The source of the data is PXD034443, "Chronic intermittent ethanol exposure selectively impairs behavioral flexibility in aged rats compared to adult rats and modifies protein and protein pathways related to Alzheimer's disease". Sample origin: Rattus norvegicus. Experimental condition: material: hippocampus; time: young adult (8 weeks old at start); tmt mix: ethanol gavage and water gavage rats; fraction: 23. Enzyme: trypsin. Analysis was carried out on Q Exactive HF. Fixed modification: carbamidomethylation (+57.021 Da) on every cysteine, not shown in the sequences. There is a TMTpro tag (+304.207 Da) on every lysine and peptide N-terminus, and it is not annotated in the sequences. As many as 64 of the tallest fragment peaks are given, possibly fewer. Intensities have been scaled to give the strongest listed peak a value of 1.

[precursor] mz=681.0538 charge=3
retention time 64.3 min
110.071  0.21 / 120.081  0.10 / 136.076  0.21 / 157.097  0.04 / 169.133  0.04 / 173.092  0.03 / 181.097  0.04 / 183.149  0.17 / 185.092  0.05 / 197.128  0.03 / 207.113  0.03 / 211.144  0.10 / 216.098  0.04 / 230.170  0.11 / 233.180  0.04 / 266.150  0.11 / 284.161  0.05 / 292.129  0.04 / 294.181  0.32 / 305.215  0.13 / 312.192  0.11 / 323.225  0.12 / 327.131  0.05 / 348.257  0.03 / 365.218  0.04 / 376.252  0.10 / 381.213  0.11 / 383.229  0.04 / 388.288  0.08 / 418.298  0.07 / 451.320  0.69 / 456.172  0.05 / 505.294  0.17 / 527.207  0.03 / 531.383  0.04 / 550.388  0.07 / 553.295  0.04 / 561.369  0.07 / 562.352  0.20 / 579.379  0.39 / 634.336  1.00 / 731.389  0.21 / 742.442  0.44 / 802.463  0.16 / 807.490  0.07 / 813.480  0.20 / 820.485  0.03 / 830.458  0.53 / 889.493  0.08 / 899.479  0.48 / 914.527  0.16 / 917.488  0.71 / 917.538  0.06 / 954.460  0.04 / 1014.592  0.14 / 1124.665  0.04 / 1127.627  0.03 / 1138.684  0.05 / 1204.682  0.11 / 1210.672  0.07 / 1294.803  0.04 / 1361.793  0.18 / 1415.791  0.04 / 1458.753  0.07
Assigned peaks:
y1 +K: 451.32
y2 +Q: 579.38
y3 +Y: 742.44
y4 +A: 813.48
y5 +T: 914.53
y7 +PL: 1124.67
b1 +A: 376.25
b2 +E: 505.29
b3 +E: 634.34
b4 +P: 731.39
b5 +V: 830.46
b6 +S: 917.49
b8 +PL: 1127.63
y2-H2O: 561.37
y2-NH3: 562.35
b6-H2O: 899.48
b9-H2O: 1210.67
a1: 348.26
a5: 802.46
a6: 889.49
int(SP-CO): 157.10
int(PV-CO): 169.13
int(TA): 173.09
int(PL-CO): 183.15
int(SP): 185.09
int(PV): 197.13
int(PL): 211.14
int(PVS-H2O): 266.15
int(PVS): 284.16
int(YQ): 292.13
int(PLT-H2O): 294.18
int(PLT): 312.19
int(PVSP): 381.21
int(PLTA): 383.23
immonium Y: 136.08
cleaved tag: 305.22
Putative IDs:
1. AEEPVSPLTAYQK: secure, 99%
Chemical formula: C80[13C]14H151N17[15N]4O28 | Precursor error: +0.4 ppm | Matched intensity: 79% | Cleavages seen: 11 of 12 | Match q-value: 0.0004 | Protein match: Ankyrin-3 (Ank3, O70511) | Location: 2539-2551 | Species: Rattus norvegicus | Observed mass: 2040.140 Da